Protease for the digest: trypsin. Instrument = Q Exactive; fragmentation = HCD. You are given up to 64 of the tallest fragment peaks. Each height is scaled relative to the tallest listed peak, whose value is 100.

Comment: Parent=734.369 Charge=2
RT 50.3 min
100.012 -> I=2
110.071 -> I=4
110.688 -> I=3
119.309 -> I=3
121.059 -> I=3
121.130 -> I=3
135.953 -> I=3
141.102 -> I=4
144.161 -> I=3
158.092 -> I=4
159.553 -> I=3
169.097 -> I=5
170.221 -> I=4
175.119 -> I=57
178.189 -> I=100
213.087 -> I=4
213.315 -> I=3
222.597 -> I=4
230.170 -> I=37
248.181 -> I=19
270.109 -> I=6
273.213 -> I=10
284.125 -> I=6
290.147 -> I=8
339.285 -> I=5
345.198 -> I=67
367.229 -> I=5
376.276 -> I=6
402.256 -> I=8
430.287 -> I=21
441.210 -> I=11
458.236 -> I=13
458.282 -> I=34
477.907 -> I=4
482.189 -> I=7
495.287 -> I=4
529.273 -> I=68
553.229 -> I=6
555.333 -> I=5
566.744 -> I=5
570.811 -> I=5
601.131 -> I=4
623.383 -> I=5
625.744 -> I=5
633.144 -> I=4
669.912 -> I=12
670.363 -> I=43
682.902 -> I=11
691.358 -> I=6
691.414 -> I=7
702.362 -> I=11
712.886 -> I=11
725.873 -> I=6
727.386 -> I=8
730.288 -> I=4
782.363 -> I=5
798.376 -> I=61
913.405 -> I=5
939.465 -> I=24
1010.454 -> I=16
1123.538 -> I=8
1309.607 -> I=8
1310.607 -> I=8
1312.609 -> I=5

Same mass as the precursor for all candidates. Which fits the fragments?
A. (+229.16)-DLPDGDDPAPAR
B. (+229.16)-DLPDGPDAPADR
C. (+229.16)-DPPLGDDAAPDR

B.

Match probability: 0.99
Assignments: internal AP-CO (141.10) | y1-NH3+ (158.09) | internal AP (169.10) | y1+ (175.12) | internal PD (213.09) | tag ion (230.17) | internal PDG (270.11) | internal PDA (284.13) | y2+ (290.15) | b1+ (345.20) | a2+ (430.29) | y4-NH3+ (441.21) | y4+ (458.24) | b2+ (458.28) | internal PDGPD (482.19) | y5+ (529.27) | internal PDGPDA (553.23) | b3+ (555.33) | b4+ (670.36) | b5+ (727.39) | y8+ (798.38) | y9+ (913.41) | b7+ (939.47) | y10+ (1010.45) | y11+ (1123.54)